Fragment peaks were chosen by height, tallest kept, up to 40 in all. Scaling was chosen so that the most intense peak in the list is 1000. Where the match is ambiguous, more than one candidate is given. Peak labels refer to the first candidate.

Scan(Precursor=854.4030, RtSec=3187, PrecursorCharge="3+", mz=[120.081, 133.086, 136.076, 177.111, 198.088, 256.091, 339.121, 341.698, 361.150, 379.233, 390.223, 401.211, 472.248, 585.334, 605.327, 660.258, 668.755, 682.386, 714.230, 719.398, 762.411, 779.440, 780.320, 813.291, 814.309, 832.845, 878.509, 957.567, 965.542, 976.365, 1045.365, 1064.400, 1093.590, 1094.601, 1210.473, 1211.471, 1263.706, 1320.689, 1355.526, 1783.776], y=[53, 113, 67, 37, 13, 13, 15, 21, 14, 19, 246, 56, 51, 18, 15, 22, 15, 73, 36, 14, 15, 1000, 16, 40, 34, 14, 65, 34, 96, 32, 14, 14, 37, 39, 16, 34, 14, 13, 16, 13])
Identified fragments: {"120.081": "imm. F", "136.076": "imm. Y", "341.698": "y6^2+", "379.233": "int(PPLA)", "390.223": "y7^2+", "401.211": "y3", "472.248": "y4", "585.334": "y5", "605.327": "int(PPLAPE)", "682.386": "y6", "762.411": "y7-NH3", "779.440": "y7", "814.309": "b6", "878.509": "y8", "965.542": "y9", "1064.400": "b8", "1093.590": "y10", "1094.601": "y10 13C", "1211.471": "b9", "1263.706": "y12", "1355.526": "b11"}
Top hit: WHDM(ox)EVYSFSGLQSVPPLAPER
Confidence in the match: highly likely, 90%
Mods: oxidation on M4
Molecular formula: C116H169N29O35S
Calculated mass: 2560.2057 Da
Share of listed intensity explained: 80%
Backbone bonds with an ion: 13 of 21
Source protein: Oxidative stress-responsive serine-rich protein 1 (OSER1, Q9NX31)
Species: Homo sapiens

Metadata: Derived from Homo sapiens. Protein digestion was performed with trypsin. Note that fragmentation was by HCD.